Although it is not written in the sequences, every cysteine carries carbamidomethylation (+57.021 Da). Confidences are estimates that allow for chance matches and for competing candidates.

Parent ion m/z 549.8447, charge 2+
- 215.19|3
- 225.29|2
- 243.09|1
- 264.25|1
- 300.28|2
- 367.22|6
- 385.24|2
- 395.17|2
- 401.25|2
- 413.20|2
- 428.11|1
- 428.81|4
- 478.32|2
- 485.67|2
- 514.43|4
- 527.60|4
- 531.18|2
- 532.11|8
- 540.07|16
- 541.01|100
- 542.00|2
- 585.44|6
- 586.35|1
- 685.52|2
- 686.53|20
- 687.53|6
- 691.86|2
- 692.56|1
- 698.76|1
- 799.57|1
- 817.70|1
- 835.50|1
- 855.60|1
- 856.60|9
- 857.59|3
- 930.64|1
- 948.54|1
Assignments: p-H2O++ = 541.01, y6 = 686.53, y8 = 856.60, y6 M+1 = 687.53, y8++ = 428.81, y8 M+1 = 857.59, a2 = 215.19, a4 = 385.24, y3 = 401.25
Best match: ELGITALHIK[+4.0251], 99%
Formula: C50H83[2H]4N13O14; Calculated monoisotopic mass: 1097.6747 Da; Matched intensity: 66%; Cleavages seen: 3 of 9; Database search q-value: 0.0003; Source protein: Small ribosomal subunit protein uS11 (RPS14, P62263); Measured neutral mass: 1097.675 Da; Stretches of unproven order: E1-L2, G3-I4, T5-L7, H8-K10

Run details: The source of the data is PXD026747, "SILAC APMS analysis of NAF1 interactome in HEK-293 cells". The sample analysed here came from Homo sapiens. Sample details: strain: Flp-In T-REx 293; material: cells; time: 3 h induction. Digest: trypsin. Spectra from LTQ Orbitrap Elite. MS2 resolution: low (0.5 m/z tolerance).